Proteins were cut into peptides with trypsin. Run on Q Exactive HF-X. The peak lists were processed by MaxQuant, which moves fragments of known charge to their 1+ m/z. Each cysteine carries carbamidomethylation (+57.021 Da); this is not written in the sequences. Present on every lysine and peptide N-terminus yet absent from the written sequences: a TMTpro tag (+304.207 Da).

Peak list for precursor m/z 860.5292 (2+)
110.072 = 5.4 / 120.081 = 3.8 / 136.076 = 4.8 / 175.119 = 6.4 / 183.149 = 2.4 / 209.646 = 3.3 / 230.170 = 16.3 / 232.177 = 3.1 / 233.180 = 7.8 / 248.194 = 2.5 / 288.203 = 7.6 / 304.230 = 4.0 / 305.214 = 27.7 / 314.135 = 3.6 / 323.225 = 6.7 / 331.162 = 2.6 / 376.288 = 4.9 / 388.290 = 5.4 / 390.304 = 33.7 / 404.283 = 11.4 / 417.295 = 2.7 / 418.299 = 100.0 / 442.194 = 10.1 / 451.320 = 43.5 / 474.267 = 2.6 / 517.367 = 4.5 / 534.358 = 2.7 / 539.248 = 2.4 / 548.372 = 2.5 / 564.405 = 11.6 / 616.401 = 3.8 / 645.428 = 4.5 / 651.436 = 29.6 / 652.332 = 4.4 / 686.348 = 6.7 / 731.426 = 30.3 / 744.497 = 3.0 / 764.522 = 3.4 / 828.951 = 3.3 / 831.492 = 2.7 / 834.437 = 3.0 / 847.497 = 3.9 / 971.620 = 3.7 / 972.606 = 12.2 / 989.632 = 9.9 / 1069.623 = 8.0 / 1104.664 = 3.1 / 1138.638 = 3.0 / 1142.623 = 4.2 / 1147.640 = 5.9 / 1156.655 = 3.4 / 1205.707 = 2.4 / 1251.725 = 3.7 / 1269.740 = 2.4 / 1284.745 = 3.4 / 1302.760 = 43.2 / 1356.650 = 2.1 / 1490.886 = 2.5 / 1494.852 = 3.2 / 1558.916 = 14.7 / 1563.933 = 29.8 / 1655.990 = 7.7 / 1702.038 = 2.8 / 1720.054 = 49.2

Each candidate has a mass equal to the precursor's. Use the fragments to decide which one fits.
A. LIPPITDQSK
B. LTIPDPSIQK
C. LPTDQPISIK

Chosen: C (LPTDQPISIK). Matching b and y ions: 4 for A, 4 for B and 14 for C.

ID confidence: firm
Ion assignments: y1 +K = 451.320 | y2 +I = 564.405 | y3 +S = 651.436 | y4 +I = 764.522 | y6 +QP = 989.632 | y7 +D = 1104.664 | y8 +T = 1205.707 | y9 +P = 1302.760 | b1 +L = 418.299 | b3 +PT = 616.401 | b4 +D = 731.426 | b7 +QPI = 1069.623 | b8 +S = 1156.655 | b9 +I = 1269.740 | y6-H2O = 971.620 | y6-NH3 = 972.606 | y9-H2O = 1284.745 | b8-H2O = 1138.638 | b9-H2O = 1251.725 | a1 = 390.304 | parent = 1720.054 | internal PTD = 314.135 | internal PTDQ = 442.194 | internal PTDQP = 539.248 | internal PTDQPI = 652.332 | intact tag = 305.214